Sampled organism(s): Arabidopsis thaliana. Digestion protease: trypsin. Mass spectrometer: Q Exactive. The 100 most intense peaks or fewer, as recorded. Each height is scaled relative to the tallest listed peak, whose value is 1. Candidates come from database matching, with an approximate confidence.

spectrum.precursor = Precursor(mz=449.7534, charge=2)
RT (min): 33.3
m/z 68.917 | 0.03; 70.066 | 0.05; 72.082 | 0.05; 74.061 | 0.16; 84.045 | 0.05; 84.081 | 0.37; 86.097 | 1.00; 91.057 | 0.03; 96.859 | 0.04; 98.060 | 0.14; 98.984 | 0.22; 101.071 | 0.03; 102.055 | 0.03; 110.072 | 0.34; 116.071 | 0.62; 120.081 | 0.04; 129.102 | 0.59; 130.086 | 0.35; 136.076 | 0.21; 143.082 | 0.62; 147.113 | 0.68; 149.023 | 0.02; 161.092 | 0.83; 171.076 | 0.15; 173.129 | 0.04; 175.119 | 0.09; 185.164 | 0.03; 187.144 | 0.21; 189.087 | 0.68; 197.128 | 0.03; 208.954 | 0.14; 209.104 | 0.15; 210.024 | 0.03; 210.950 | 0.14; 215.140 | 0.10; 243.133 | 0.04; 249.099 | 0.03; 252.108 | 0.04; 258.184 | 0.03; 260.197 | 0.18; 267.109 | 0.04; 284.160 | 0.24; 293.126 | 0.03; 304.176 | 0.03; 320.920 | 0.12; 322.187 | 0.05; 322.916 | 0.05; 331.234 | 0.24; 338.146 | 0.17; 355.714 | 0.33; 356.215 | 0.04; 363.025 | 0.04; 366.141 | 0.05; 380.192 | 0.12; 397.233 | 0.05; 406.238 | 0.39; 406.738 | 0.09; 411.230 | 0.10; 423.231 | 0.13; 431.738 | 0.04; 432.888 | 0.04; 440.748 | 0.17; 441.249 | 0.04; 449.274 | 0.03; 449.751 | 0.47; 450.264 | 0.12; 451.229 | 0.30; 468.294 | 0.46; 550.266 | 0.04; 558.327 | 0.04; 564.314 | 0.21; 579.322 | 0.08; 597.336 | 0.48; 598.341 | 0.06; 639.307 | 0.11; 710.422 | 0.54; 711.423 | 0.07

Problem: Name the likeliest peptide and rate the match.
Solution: STLEHALK
How sure: 99%

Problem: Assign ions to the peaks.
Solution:
m/z 74.061: T immonium
m/z 84.045: E-18 immonium
m/z 84.081: K-17 immonium
m/z 86.097: L/I immonium
m/z 102.055: E immonium
m/z 110.072: H immonium
m/z 129.102: y1-18
m/z 130.086: y1-17
m/z 147.113: y1
m/z 161.092: a2
m/z 171.076: b2-18
m/z 187.144: int(TL-28)
m/z 189.087: b2
m/z 197.128: int(TL-18)
m/z 209.104: int(HA)
m/z 215.140: int(TL)
m/z 243.133: int(LE)
m/z 249.099: int(EH-18)
m/z 260.197: y2
m/z 267.109: int(EH)
m/z 284.160: b3-18
m/z 322.187: int(HAL)
m/z 331.234: y3
m/z 338.146: int(EHA)
m/z 355.714: y6^2+
m/z 356.215: y6^2+ isotope
m/z 380.192: int(LEH)
m/z 397.233: y7-18^2+
m/z 406.238: y7^2+
m/z 406.738: y7^2+ isotope
m/z 440.748: parent-18^2+
m/z 441.249: parent-18^2+ isotope
m/z 449.751: parent^2+
m/z 451.229: int(LEHA)
m/z 468.294: y4
m/z 550.266: b5-18
m/z 579.322: y5-18
m/z 597.336: y5
m/z 598.341: y5 isotope
m/z 639.307: b6
m/z 710.422: y6
m/z 711.423: y6 isotope

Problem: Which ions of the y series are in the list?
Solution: y1, y2, y3, y4, y5, y6 and y7.

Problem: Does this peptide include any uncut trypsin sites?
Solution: No site was missed.

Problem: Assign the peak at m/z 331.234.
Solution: The ion observed at m/z 331.234 is y3. It represents the last 3 residues (ALK), charge 1+.